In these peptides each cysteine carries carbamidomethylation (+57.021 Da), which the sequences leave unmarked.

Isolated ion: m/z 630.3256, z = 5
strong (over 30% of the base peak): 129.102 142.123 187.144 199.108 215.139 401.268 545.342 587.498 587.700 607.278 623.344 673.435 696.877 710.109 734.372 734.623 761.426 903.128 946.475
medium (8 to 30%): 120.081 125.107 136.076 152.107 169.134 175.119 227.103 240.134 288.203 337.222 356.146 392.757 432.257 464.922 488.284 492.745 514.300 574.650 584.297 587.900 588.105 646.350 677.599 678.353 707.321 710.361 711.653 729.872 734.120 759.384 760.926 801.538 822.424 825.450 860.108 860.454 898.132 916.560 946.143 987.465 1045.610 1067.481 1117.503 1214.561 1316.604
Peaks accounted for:
- 120.08: imm(F)
- 175.12: y1
- 187.14: a2
- 215.14: b2
- 337.22: y5^2
- 356.15: internal-PEE
- 392.76: y6-NH3^2
- 401.27: y6^2
- 432.26: y3
- 464.92: y11^3
- 514.30: y8-H2O^2
- 545.34: y4
- 587.50: y24^5
- 587.70: y24^5+i
- 587.90: y24^5+2i
- 588.11: y24^5+3i
- 623.34: y10^2
- 673.44: y5
- 696.88: y11^2
- 760.93: y12^2
- 761.43: y12^2+i
- 801.54: y6
- 822.42: y20^3
- 825.45: y13^2
- 860.11: y21^3
- 903.13: y22^3
- 916.56: y7
- 946.14: y23^3
- 946.48: y23^3+i
- 1045.61: y8
Peptide call: LTPEEIERMVNDAEKFAEEDKKLKER (prob. 99%)
Modifications: none
Monoisotopic mass: 3146.5918 Da
Error: -0.1 ppm
Share of listed intensity explained: 54%
Backbone bonds with an ion: 16 of 25
Protein match: Endoplasmic reticulum chaperone BiP (HSPA5, P11021)
Measured neutral mass: 3146.592 Da

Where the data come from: Source organism: Homo sapiens. Conditions of this sample: clinical group: histologically normal; time: fetal; material: ovary; extract: basic reversed-phase peptide fractionation; method: basic reversed-phase fractionation, LTQ Orbitrap Elite; fraction: 12. The sample was digested using trypsin. Frag. method: HCD.